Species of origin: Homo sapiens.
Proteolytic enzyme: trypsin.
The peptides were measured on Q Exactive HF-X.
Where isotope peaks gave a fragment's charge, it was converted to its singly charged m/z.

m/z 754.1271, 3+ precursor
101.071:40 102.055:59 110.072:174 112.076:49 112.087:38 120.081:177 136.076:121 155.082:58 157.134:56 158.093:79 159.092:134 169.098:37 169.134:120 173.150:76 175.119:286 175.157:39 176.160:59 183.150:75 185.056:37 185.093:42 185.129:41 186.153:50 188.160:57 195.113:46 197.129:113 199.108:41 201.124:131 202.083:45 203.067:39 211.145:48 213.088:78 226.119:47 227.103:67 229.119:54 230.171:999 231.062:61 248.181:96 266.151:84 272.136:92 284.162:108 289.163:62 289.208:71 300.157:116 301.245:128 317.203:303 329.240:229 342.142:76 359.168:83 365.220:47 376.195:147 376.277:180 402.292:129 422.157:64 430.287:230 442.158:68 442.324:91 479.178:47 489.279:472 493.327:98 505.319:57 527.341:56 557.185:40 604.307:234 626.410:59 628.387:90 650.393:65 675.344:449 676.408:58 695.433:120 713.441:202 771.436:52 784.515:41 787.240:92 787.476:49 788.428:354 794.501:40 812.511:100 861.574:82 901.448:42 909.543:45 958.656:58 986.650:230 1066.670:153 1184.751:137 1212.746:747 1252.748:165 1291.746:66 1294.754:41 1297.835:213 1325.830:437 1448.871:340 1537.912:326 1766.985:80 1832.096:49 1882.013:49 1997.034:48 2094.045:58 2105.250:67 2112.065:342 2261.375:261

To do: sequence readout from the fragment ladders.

The precursor at m/z 754.1271, charge 3+, has a neutral mass of 2259.359 Da.

With water plus a proton (19.018) as the starting point, the y ladder from the C-terminus reads:
y1 376.277: +357.259 = K(+229.16)
y2 505.319: +129.042 = E
y(n) 1066.670: +561.351 = residues left unassigned
y(n) 1252.748: +186.078 = W
y(n) 1448.871: +196.123 = possibly P + V
Step from the last y ion to MH+: 811.50 = residues left unassigned

b series, read from the N-terminus, beginning at a proton (1.007):
b1 317.203: +316.196 = S with the terminal +229.16
b2 430.287: +113.084 = L/I
b3 527.341: +97.054 = P
b4 626.410: +99.069 = V
b5 713.441: +87.031 = S
b6 812.511: +99.070 = V

These steps get as far as [TMT6plex]-SLPVSV[196.123 Da]W[561.351 Da]EK[TMT6plex], leaving the gaps open. Mass does not tell L from I, so L stands for either.

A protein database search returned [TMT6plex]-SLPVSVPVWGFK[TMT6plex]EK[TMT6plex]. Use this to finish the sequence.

Gap 196.123 -> PV (196.121)
Gap 561.351 -> GFK[TMT6plex] (561.348)
Total: 2259.360 Da calculated, 2259.359 Da from the precursor.

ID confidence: high, 99%
Peak identities: {"intact tag": 230.171, "y8": 1448.871, "b1": 317.203, "b2": 430.287, "b5": 713.441, "y1": 376.277, "imm F": 120.081, "y6": 1252.748, "y5": 1066.670, "imm W": 159.092, "a2": 402.292, "b5-H2O": 695.433, "int PVS": 284.162, "b6": 812.511, "int PVS-H2O": 266.151, "a1": 289.208, "imm E": 102.055, "b4": 626.410, "y7++": 676.408, "y2": 505.319, "b3": 527.341, "a6": 784.515, "b6-H2O": 794.501}